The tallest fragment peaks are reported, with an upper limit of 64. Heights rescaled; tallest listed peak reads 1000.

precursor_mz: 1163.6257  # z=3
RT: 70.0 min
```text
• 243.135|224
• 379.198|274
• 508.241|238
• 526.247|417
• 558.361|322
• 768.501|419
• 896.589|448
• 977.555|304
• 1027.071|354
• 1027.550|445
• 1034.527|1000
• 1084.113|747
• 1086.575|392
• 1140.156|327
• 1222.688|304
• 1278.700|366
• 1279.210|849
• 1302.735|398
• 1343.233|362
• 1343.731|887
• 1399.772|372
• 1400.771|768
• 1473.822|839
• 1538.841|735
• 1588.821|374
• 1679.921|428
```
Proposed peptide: ELATEFLENYLLTNEGLADVNKDKPLGAVALK 90%
Modifications: none
Formula: C157H254N38O51
Intensity explained: 42%
Cleavages seen: 9 of 31
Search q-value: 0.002
Neutral mass: 3487.855 Da
Annotation: b2 = 243.135, b5-18 = 526.247, y6 = 558.361, y8 = 768.501, y9 = 896.589, y20^2 = 1027.071, y22^2 = 1140.156, y24^2 = 1278.700, y24^2 M+1 = 1279.210, y25^2 = 1343.233, y25^2 M+1 = 1343.731, y26^2 = 1399.772

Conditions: Proteins were cut into peptides with trypsin. Peptides were fragmented with HCD and the spectra were recorded on Q Exactive HF.